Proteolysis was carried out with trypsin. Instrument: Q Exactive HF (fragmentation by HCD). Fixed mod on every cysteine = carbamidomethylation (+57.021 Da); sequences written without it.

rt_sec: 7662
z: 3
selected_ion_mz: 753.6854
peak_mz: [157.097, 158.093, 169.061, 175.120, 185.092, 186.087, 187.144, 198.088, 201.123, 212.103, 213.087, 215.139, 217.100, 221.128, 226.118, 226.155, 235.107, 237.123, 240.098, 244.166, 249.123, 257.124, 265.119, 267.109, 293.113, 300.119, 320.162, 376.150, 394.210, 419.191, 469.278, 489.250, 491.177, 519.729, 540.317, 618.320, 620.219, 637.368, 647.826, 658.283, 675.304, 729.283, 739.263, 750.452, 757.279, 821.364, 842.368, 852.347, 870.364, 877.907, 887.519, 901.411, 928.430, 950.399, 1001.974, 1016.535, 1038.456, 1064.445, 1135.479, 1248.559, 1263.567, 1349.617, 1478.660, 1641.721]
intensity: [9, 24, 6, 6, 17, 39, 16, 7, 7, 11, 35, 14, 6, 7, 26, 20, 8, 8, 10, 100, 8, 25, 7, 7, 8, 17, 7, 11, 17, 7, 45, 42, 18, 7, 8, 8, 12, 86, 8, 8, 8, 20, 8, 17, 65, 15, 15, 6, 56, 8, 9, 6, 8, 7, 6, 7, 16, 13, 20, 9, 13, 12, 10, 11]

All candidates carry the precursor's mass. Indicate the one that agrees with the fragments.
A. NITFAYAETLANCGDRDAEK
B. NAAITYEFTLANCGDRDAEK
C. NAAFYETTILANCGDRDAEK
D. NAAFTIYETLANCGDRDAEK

Answer: D
How many b and y ions does each candidate match? 9 for A, 11 for B, 10 for C and 15 for D.

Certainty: 0.99
Fragment matches:
m/z 950.399: y8
m/z 1064.445: y9
m/z 1135.479: y10
m/z 1248.559: y11
m/z 1349.617: y12
m/z 675.304: y12++
m/z 1478.660: y13
m/z 821.364: y14++
m/z 877.907: y15++
m/z 928.430: y16++
m/z 1001.974: y17++
m/z 186.087: b2
m/z 257.124: b3
m/z 618.320: b6
m/z 1641.721: b15
m/z 169.061: b2-NH3
m/z 240.098: b3-NH3
m/z 158.093: a2
m/z 320.162: int(AFT)